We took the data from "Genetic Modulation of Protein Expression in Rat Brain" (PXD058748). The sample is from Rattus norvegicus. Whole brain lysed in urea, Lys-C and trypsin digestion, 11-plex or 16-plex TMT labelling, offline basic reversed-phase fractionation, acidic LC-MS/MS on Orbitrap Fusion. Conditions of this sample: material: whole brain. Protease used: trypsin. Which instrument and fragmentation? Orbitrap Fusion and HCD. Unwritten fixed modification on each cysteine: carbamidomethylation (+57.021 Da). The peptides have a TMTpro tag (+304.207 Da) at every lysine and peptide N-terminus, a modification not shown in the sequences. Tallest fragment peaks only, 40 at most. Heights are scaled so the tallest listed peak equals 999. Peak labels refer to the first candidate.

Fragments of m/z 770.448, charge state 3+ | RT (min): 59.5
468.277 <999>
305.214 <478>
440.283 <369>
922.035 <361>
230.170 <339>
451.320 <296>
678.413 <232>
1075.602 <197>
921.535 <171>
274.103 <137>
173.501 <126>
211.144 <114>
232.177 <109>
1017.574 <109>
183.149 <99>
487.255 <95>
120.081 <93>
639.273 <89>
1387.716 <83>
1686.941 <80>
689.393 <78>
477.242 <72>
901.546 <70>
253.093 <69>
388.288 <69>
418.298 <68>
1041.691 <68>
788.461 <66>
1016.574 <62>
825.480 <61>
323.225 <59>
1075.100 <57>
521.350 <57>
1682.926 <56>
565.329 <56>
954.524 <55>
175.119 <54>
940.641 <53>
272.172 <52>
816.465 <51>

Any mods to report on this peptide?
The answer is no.

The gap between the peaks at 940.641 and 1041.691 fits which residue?
The spacing of 101.050 matches threonine (T), whose residue mass is 101.048.

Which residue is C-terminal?
K = lysine.

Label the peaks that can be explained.
  451.320 y1
  940.641 y3
  1041.691 y4
  521.350 y4^2+
  816.465 y9^2+
  921.535 y11^2+
  468.277 b1
  565.329 b2
  678.413 b3
  825.480 b4
  954.524 b5
  440.283 a1
  183.149 int(PL-CO)
  211.144 int(PL)
  487.255 int(PLFE)
  120.081 imm. F
  305.214 intact tag
  922.035 y11^2+ isotope

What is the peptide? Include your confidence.
* YPLFEGQETGKK	99%